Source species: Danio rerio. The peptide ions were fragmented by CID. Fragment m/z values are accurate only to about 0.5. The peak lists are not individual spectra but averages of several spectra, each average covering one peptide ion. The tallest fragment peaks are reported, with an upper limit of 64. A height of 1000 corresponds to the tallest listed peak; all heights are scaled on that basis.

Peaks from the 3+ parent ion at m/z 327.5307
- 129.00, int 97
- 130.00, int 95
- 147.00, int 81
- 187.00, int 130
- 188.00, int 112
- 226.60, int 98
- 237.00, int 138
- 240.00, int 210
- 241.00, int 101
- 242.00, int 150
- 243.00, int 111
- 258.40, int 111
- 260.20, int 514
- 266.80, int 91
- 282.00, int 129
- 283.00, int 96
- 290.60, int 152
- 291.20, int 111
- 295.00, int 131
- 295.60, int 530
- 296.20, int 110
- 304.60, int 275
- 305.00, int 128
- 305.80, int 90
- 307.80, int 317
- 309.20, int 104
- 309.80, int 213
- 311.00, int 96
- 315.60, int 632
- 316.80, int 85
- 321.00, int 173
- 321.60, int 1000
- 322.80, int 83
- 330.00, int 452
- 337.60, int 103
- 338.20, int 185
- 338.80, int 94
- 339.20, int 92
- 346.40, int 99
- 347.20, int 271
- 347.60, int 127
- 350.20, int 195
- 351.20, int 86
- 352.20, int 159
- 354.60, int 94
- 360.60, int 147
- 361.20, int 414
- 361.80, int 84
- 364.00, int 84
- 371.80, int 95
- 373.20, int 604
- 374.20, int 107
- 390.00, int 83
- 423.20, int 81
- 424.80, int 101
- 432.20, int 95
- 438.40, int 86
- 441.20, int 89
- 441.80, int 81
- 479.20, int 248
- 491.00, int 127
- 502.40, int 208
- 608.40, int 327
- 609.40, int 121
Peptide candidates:
* VHLEELLK (confident)
PTMs: none
Formula: C45H77N11O13
Theoretical neutral mass: 979.5702 Da
Fragment matches:
- 129.00, int 97 unknown
- 130.00, int 95 unknown
- 147.00, int 81 y(1)
- 187.00, int 130 unknown
- 188.00, int 112 unknown
- 226.60, int 98 unknown
- 237.00, int 138 b(2)
- 240.00, int 210 unknown
- 241.00, int 101 unknown
- 242.00, int 150 unknown
- 243.00, int 111 unknown
- 258.40, int 111 unknown
- 260.20, int 514 y(2)
- 266.80, int 91 unknown
- 282.00, int 129 unknown
- 283.00, int 96 unknown
- 290.60, int 152 unknown
- 291.20, int 111 unknown
- 295.00, int 131 unknown
- 295.60, int 530 b(5)-H2O^2+
- 296.20, int 110 unknown
- 304.60, int 275 b(5)^2+
- 305.00, int 128 unknown
- 305.80, int 90 unknown
- 307.80, int 317 unknown
- 309.20, int 104 unknown
- 309.80, int 213 unknown
- 311.00, int 96 unknown
- 315.60, int 632 unknown
- 316.80, int 85 unknown
- 321.00, int 173 unknown
- 321.60, int 1000 parent-H2O^3+
- 322.80, int 83 unknown
- 330.00, int 452 unknown
- 337.60, int 103 unknown
- 338.20, int 185 unknown
- 338.80, int 94 unknown
- 339.20, int 92 unknown
- 346.40, int 99 unknown
- 347.20, int 271 unknown
- 347.60, int 127 unknown
- 350.20, int 195 b(3)
- 351.20, int 86 unknown
- 352.20, int 159 unknown
- 354.60, int 94 unknown
- 360.60, int 147 unknown
- 361.20, int 414 b(6)^2+
- 361.80, int 84 unknown
- 364.00, int 84 unknown
- 371.80, int 95 unknown
- 373.20, int 604 y(3)
- 374.20, int 107 y(3) M+1
- 390.00, int 83 unknown
- 423.20, int 81 unknown
- 424.80, int 101 unknown
- 432.20, int 95 unknown
- 438.40, int 86 unknown
- 441.20, int 89 y(7)^2+
- 441.80, int 81 unknown
- 479.20, int 248 b(4)
- 491.00, int 127 unknown
- 502.40, int 208 y(4)
- 608.40, int 327 b(5)
- 609.40, int 121 b(5) M+1